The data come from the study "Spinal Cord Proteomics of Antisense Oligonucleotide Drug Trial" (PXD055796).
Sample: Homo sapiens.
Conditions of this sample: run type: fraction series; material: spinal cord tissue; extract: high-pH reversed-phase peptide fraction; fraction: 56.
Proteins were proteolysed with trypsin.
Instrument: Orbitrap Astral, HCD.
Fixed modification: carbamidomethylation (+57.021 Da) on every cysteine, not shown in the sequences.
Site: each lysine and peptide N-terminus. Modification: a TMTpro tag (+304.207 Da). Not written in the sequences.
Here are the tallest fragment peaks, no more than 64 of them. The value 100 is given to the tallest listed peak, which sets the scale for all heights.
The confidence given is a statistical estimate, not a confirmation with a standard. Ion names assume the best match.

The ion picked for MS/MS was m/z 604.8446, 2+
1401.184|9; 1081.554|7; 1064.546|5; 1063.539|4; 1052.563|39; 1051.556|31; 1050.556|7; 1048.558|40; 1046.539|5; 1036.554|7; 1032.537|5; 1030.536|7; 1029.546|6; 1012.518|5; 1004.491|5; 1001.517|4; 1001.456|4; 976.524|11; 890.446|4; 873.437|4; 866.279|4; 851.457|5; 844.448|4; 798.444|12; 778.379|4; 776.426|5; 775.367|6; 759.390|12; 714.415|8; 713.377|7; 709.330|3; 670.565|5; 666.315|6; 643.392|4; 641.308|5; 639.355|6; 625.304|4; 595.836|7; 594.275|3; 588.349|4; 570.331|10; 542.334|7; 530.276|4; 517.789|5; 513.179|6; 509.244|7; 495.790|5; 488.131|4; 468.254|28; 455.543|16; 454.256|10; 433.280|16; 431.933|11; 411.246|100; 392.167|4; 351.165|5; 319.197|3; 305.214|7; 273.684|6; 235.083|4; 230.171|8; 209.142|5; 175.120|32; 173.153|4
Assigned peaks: y1 = 175.120 | y3 = 411.246 | y5 = 639.355 | b2 = 570.331 | b4 = 798.444 | b5++ = 468.254 | b6++ = 517.789 | y4-NH3 = 509.244 | y6-NH3 = 759.390 | a2 = 542.334 | precursor-H2O++ = 595.836 | whole tag = 305.214
Putative peptide: QHLDHVR
How sure: moderate, 80%
Alternatives: none of these, very low, 20%
Precursor neutral mass: 1207.675 Da